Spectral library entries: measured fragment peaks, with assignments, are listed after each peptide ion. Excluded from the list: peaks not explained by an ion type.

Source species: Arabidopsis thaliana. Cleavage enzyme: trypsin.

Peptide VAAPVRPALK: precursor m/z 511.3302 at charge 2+
143.117 25 a2
147.113 16 y1
171.112 59 b2
197.128 10 PV internal
242.149 9 b3
353.228 9 PVR internal
390.757 46 y7(2+)
426.276 36 y8(2+)
428.281 3 y4
461.793 11 y9(2+)
521.320 5 PVRPA internal
634.405 10 PVRPAL internal
683.455 5 y6
780.506 100 y7
851.544 56 y8
875.540 5 b9
922.576 46 y9
ID confidence: secure

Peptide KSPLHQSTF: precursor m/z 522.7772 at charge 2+
166.086 33 y1
189.087 23 ST internal
198.123 20 b2-H2O
216.135 12 b2
266.126 42 HQ internal
267.135 30 y2
348.201 32 PLH internal
435.236 32 SPLH internal
464.214 13 y4-H2O
482.221 9 y4
563.289 41 PLHQS internal
619.283 63 y5
691.383 10 b6
760.403 8 b7-H2O
778.415 7 b7
829.418 100 y7
861.460 8 b8-H2O
899.430 7 y8-NH3
916.451 65 y8
ID confidence: secure